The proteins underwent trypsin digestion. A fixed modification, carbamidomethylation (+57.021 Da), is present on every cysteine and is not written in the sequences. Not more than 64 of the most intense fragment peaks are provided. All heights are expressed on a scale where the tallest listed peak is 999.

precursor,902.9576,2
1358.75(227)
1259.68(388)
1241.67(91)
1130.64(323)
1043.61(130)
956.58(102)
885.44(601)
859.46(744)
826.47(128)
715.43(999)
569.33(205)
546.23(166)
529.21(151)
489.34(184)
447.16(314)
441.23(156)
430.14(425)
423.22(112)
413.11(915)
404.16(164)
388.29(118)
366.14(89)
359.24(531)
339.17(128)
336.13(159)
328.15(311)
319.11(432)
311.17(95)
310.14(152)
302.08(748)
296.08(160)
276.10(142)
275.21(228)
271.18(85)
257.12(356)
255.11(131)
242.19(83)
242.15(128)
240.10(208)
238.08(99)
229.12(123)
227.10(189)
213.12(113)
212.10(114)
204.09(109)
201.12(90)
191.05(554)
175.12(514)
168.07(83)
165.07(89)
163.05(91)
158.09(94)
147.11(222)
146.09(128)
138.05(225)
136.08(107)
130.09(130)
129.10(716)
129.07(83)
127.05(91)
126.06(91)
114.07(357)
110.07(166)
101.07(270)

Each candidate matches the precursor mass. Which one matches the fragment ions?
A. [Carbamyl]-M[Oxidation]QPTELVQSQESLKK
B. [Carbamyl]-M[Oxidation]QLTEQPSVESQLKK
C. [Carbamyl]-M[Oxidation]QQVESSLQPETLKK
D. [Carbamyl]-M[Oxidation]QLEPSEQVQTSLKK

Choice C, [Carbamyl]-M[Oxidation]QQVESSLQPETLKK.

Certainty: fairly high
Marked peaks: 101.07 immonium Q | 129.10 y1-18 | 130.09 y1-17 | 147.11 y1 | 163.05 a1 | 191.05 b1 | 255.11 b2-64 | 275.21 y2 | 302.08 b2-17 | 310.14 PET-18 internal | 319.11 b2 | 328.15 PET internal | 388.29 y3 | 430.14 b3-17 | 441.23 PETL internal | 447.16 b3 | 489.34 y4 | 529.21 b4-17 | 546.23 b4 | 569.33 PETLK internal | 715.43 y6 | 826.47 y7-17 | 956.58 y8 | 1043.61 y9 | 1130.64 y10 | 1241.67 y11-18 | 1259.68 y11 | 1358.75 y12